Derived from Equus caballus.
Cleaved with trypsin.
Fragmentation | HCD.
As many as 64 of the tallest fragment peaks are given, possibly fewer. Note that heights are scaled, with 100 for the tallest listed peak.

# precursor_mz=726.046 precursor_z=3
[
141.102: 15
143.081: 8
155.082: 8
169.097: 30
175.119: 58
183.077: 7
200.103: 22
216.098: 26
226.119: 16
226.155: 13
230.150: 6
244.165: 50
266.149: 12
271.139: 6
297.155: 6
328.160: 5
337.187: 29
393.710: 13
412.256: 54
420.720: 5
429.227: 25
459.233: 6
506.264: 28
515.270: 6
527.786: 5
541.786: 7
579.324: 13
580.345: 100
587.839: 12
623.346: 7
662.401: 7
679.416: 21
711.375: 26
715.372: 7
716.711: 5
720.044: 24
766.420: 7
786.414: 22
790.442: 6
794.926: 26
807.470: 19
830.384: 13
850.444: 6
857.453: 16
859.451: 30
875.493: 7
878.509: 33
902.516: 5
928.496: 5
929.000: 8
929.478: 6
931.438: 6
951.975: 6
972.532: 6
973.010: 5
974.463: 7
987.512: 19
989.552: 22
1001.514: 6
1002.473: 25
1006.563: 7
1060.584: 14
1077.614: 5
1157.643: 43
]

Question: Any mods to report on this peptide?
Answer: Negative.

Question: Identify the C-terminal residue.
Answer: That is arginine (R).

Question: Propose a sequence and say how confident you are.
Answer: GGTSREGGQTAPASTRLFQVR
Match confidence: high
Competing matches: none found

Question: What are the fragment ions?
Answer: 175.119 -> y(1), 662.401 -> y(5), 1006.563 -> y(8), 1077.614 -> y(9), 587.839 -> y(10)²⁺, 623.346 -> y(11)²⁺, 766.420 -> y(14)²⁺, 794.926 -> y(15)²⁺, 859.451 -> y(16)²⁺, 216.098 -> b(3), 459.233 -> b(5), 830.384 -> b(9), 931.438 -> b(10), 1002.473 -> b(11), 951.975 -> b(19)²⁺, 1001.514 -> b(20)²⁺, 902.516 -> y(7)-NH3, 989.552 -> y(8)-NH3, 1060.584 -> y(9)-NH3, 1157.643 -> y(10)-NH3, 579.324 -> y(10)-NH3²⁺, 786.414 -> y(15)-NH3²⁺, 850.444 -> y(16)-H2O²⁺, 928.496 -> y(17)-H2O²⁺, 929.000 -> y(17)-NH3²⁺, 974.463 -> a(11), 720.044 -> precursor-H2O³⁺
Likely interfering peptide: SQTKAQAAAATAAQAQVPAPAPK, 3+, precursor 726.39. Ions: 244.165 -> y(2), 412.256 -> y(4), 580.345 -> y(6), 679.416 -> y(7), 715.372 -> b(7), 807.470 -> y(8), 857.453 -> b(9), 878.509 -> y(9)